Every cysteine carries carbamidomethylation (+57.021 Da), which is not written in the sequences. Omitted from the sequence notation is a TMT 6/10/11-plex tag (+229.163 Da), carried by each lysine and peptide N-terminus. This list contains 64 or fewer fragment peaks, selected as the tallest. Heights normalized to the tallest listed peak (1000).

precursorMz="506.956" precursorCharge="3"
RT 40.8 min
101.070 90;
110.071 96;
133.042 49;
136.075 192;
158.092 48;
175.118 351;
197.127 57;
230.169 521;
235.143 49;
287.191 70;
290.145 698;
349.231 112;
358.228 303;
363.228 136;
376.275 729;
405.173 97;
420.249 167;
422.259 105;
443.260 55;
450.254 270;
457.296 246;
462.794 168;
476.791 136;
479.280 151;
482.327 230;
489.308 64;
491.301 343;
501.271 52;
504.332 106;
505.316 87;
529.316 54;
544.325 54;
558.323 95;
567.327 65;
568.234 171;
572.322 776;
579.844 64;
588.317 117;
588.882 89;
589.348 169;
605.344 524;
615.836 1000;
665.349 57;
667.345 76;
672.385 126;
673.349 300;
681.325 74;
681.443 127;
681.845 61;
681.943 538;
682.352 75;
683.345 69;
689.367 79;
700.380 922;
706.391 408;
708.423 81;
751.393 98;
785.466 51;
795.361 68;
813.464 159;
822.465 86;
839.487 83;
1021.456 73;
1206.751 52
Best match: QVDQLTNDK
Assignment confidence: near certain
Chemical formula: C59[13C]8H113N15[15N]2O22
Monoisotopic mass: 1517.8455 Da
Explained intensity: 43%
Backbone bonds with an ion: 8 of 8
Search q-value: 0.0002
Measured neutral mass: 1517.846 Da
Order taken from the database: none
Interpreted peaks:
101.070 90 <imm Q>;
110.071 96 <?>;
133.042 49 <?>;
136.075 192 <?>;
158.092 48 <?>;
175.118 351 <?>;
197.127 57 <?>;
230.169 521 <tag ion>;
235.143 49 <?>;
287.191 70 <?>;
290.145 698 <?>;
349.231 112 <?>;
358.228 303 <b1>;
363.228 136 <?>;
376.275 729 <y1>;
405.173 97 <?>;
420.249 167 <?>;
422.259 105 <?>;
443.260 55 <?>;
450.254 270 <?>;
457.296 246 <b2>;
462.794 168 <?>;
476.791 136 <?>;
479.280 151 <?>;
482.327 230 <?>;
489.308 64 <?>;
491.301 343 <y2>;
501.271 52 <?>;
504.332 106 <?>;
505.316 87 <?>;
529.316 54 <?>;
544.325 54 <a3>;
558.323 95 <?>;
567.327 65 <?>;
568.234 171 <?>;
572.322 776 <b3>;
579.844 64 <?>;
588.317 117 <y3-NH3>;
588.882 89 <?>;
589.348 169 <?>;
605.344 524 <y3>;
615.836 1000 <?>;
665.349 57 <?>;
667.345 76 <?>;
672.385 126 <a4>;
673.349 300 <?>;
681.325 74 <?>;
681.443 127 <?>;
681.845 61 <?>;
681.943 538 <?>;
682.352 75 <?>;
683.345 69 <?>;
689.367 79 <y4-NH3>;
700.380 922 <b4>;
706.391 408 <y4>;
708.423 81 <?>;
751.393 98 <?>;
785.466 51 <a5>;
795.361 68 <?>;
813.464 159 <b5>;
822.465 86 <?>;
839.487 83 <?>;
1021.456 73 <?>;
1206.751 52 <?>

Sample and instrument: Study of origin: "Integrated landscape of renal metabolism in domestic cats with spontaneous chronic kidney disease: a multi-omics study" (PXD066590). The sample comes from Felis catus. Experimental condition: material: kidney cortex. Digested with trypsin. Recorded on Orbitrap Fusion Lumos.